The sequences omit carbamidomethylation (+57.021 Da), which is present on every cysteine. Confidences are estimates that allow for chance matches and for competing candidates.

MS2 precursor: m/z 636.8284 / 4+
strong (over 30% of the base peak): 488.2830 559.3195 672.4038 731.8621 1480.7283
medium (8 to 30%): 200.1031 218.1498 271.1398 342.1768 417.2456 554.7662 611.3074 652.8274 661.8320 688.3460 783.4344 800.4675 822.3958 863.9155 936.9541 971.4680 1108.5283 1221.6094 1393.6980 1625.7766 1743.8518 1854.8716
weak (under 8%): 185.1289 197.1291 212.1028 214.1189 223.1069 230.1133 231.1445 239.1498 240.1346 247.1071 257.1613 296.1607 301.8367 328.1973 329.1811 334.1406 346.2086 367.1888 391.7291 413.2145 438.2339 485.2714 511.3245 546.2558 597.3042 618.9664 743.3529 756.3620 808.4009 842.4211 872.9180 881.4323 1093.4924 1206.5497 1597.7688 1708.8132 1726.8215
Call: KQLDEEVEHLTASYTQLAAAQAK
Probability correct: 99%
Alternative assignments: none found
Mods: none
Formula: C110H178N30O39
Calculated mass: 2543.2867 Da
Precursor error: -0.9 ppm
Share of listed intensity explained: 88%
From protein: Prefoldin subunit 5 (SMACR_00487, A0A8S9A386)
Protein's organism: Sordaria macrospora
Neutral mass: 2543.284 Da
Residues whose order the peaks leave open: K1-Q2, L3-D4, A22-K23
Identified fragments: 218.1498 y2 | 346.2086 y3 | 417.2456 y4 | 488.2830 y5 | 559.3195 y6 | 672.4038 y7 | 800.4675 y8 | 257.1613 b2 | 485.2714 b4 | 743.3529 b6 | 842.4211 b7 | 971.4680 b8 | 1108.5283 b9 | 554.7662 b9²⁺ | 1221.6094 b10 | 611.3074 b10²⁺ | 661.8320 b11²⁺ | 1393.6980 b12 | 1480.7283 b13 | 822.3958 b14²⁺ | 872.9180 b15²⁺ | 936.9541 b16²⁺ | 328.1973 y3-H2O | 329.1811 y3-NH3 | 783.4344 y8-NH3 | 239.1498 b2-H2O | 240.1346 b2-NH3 | 546.2558 b9-NH3²⁺ | 652.8274 b11-H2O²⁺ | 688.3460 b12-H2O²⁺ | 731.8621 b13-H2O²⁺ | 1625.7766 b14-H2O | 1726.8215 b15-H2O | 863.9155 b15-H2O²⁺ | 1854.8716 b16-H2O | 185.1289 internal LA | 200.1031 internal AQ | 212.1028 internal TQ-H2O | 214.1189 internal AAA | 230.1133 internal TQ | 271.1398 internal AAQ | 342.1768 internal AAAQ

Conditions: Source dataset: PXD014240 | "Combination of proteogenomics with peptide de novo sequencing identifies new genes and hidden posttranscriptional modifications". The sample under study is from Sordaria macrospora. Digestion enzyme: trypsin.